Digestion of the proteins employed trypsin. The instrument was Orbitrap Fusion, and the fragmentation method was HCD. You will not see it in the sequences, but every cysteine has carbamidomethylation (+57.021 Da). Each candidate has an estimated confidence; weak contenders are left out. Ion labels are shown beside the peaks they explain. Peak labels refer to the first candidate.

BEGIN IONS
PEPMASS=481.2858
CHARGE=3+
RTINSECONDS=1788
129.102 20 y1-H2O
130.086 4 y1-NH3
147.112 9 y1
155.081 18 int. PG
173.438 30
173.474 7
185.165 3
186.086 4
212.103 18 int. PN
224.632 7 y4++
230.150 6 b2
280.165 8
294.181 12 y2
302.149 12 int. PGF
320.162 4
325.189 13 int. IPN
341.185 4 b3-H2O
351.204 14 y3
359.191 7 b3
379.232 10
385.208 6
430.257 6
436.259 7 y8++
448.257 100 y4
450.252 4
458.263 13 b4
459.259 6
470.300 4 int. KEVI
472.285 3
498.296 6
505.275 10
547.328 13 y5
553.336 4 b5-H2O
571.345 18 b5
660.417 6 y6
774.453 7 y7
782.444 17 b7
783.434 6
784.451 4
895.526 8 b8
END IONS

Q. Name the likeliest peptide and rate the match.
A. TKEVIPNLVPGFK 99%

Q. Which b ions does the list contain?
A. b2, b3, b4, b5, b7 and b8.